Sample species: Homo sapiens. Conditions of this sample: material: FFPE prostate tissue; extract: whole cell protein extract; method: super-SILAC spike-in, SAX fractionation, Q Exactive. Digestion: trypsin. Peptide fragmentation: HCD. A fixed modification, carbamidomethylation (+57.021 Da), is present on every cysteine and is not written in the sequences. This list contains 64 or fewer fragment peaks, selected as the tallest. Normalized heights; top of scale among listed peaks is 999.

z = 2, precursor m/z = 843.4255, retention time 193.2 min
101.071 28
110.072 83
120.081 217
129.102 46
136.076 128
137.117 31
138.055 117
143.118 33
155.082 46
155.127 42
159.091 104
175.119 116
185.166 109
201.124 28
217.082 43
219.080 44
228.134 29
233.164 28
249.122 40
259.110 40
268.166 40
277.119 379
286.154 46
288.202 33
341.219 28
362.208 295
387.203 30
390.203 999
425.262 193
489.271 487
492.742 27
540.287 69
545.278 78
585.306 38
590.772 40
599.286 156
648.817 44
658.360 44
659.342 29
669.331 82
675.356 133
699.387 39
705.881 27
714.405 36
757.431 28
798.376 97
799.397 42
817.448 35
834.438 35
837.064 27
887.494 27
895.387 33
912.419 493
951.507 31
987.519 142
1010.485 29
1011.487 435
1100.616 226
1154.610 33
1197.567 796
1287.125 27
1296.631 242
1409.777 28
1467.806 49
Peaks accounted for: 175.119: y(1) +R, 288.202: y(2) +L, 425.262: y(3) +H, 540.287: y(4) +D, 669.331: y(5) +E, 798.376: y(6) +E, 912.419: y(7) +N, 1011.487: y(8) +V, 1197.567: y(9) +W, 599.286: y(9)++, 1296.631: y(10) +V, 648.817: y(10)++, 277.119: b(2) +[+42.0106]-SF, 390.203: b(3) +L, 489.271: b(4) +V, 675.356: b(5) +W, 895.387: y(7)-NH3, 590.772: y(9)-NH3++, 259.110: b(2)-H2O, 249.122: a(2), 362.208: a(3), 286.154: int. VW, 110.072: imm H, 120.081: imm F, 159.091: imm W
Candidate sequences:
1. [+42.0106]-SFLVWVNEEDHLR (99%)
Monoisotopic mass: 1684.8209 Da
Mass error: +9.2 ppm
Backbone bonds with an ion: 11 of 12
Species: Homo sapiens
Measured neutral mass: 1684.836 Da
Order taken from the database: S1-F2